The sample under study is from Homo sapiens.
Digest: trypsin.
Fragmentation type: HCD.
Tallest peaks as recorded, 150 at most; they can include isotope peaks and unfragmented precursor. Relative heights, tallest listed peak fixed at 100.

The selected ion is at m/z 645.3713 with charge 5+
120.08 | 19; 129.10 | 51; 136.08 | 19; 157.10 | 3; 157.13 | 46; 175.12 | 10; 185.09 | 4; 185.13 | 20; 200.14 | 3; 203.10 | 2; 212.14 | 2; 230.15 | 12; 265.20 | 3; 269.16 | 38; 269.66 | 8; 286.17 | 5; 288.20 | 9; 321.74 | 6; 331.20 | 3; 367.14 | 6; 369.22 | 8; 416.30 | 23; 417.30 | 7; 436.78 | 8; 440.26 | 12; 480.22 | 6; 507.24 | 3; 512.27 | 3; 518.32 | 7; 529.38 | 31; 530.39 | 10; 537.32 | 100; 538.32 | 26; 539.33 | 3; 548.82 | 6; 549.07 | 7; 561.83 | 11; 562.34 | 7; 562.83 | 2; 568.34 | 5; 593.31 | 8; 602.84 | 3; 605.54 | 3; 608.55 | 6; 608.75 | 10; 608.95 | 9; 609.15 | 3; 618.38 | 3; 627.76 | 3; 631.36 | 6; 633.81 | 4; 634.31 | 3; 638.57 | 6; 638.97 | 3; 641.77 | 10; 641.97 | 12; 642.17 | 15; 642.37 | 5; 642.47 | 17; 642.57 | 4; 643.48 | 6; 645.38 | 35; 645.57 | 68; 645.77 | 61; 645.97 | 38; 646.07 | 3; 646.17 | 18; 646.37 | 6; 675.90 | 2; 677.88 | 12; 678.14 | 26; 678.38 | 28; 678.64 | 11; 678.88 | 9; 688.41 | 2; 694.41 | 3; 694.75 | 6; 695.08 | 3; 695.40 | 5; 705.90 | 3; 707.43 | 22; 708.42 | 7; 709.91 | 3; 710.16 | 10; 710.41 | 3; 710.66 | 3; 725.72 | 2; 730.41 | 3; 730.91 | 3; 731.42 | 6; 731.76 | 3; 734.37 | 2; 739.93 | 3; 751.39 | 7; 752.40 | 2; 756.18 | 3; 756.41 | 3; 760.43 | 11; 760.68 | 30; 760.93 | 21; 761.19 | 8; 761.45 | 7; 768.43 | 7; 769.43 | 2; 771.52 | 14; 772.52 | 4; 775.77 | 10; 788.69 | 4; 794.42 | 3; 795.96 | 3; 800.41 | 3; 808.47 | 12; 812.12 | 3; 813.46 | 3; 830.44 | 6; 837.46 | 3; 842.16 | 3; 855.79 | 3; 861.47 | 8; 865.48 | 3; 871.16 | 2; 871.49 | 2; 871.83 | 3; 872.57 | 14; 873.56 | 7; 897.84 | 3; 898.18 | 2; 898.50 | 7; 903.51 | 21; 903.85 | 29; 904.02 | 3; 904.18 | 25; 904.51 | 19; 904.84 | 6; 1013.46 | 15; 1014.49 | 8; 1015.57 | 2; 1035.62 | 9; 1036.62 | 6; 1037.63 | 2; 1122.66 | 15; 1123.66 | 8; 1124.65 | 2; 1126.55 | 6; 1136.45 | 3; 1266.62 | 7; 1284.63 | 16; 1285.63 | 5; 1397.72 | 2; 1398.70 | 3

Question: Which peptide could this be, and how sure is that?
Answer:
1. ALTTKPSSLDQFKSKLQNLSYTEILKIR, firm

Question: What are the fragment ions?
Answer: Imm-F at 120.08, Imm-Y at 136.08, a2 at 157.13, y1 at 175.12, b2 at 185.13, y3-NH3++ at 200.14, y4++ at 265.20, b3 at 286.17, y2 at 288.20, y5++ at 321.74, int. TTK at 331.20, b4-H2O at 369.22, y3 at 416.30, y3 isotope at 417.30, y7++ at 436.78, y8++ at 518.32, y4 at 529.38, y4 isotope at 530.39, y9++ at 561.83, y9++ isotope at 562.34, y9++ 2nd isotope at 562.83, y26^5 at 608.55, y26^5 isotope at 608.75, y26^5 2nd isotope at 608.95, y26^5 3rd isotope at 609.15, y10++ at 618.38, p-H2O^5 at 641.77, p-NH3^5 at 641.97, p-NH3^5 isotope at 642.17, p-NH3^5 2nd isotope at 642.37, y5 at 642.47, p-NH3^5 3rd isotope at 642.57, y5 isotope at 643.48, y17+++ at 694.41, y17+++ isotope at 694.75, y17+++ 2nd isotope at 695.08, y12-NH3++ at 730.91, b8-H2O at 768.43, b8-H2O isotope at 769.43, y6 at 771.52, y6 isotope at 772.52, y13++ at 795.96, y22+++ at 871.16, y22+++ isotope at 871.49, y22+++ 2nd isotope at 871.83, y7 at 872.57, y23+++ at 903.51, y23+++ isotope at 903.85, y23+++ 2nd isotope at 904.18, y23+++ 3rd isotope at 904.51, y8 at 1035.62, y9 at 1122.66, y9 isotope at 1123.66